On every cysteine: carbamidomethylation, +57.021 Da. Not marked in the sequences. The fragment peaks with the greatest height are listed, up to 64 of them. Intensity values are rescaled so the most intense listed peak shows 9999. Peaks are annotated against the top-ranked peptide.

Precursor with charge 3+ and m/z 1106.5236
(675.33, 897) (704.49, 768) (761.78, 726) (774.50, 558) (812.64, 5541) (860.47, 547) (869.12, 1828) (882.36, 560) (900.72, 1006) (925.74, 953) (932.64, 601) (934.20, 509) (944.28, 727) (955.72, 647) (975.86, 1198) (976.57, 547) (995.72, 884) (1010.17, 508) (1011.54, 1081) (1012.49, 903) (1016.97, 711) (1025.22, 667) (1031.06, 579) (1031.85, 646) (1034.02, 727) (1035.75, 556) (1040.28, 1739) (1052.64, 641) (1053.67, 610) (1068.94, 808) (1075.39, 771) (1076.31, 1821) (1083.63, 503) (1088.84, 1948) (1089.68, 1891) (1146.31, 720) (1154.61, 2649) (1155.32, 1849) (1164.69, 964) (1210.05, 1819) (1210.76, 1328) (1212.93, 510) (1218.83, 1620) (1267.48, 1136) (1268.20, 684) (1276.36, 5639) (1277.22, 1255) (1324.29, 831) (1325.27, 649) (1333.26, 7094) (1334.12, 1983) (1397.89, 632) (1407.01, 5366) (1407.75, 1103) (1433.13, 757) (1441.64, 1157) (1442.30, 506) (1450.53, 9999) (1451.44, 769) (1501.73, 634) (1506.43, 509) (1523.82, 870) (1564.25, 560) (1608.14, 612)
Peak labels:
y5	675.33
y6 +V	774.50
y9 +ENF	1164.69
y14^2+	869.12
y15^2+ +L	925.74
y16^2+ +T	975.86
y17^2+ +A	1011.54
y20^2+ +TGQ	1154.61
y21^2+ +Q	1218.83
y22^2+ +D	1276.36
y23^2+ +N	1333.26
y24^2+ +F	1407.01
y25^2+ +S	1450.53
y26^2+ +F	1523.82
b8	882.36
b18^2+	955.72
y23-H2O^2+	1324.29
y13^2+ or y21^3+	812.64
Best match: LSAFSFNDQTGQATLITNEDENFVKDEQR 99%
Modified residues: none | Formula: C142H217N39O53 | Intensity explained: 54% | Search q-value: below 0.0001 | Protein match: Neutral metalloproteinase (aur, A0A0H3KFC0) | Position in protein: 245-273 | Neutral mass: 3316.549 Da

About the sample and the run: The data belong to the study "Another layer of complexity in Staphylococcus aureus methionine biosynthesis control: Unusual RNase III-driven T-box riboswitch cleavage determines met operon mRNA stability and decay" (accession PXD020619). Species sampled: Staphylococcus aureus subsp. aureus str. Newman. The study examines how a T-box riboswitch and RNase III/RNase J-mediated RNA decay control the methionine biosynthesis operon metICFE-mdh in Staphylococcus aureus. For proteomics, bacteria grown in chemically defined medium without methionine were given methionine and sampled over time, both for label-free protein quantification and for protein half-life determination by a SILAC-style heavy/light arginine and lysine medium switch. Peptides were produced with trypsin as the protease. Fragmentation type: CID. Low-resolution MS/MS; allow 0.5 m/z on fragment masses.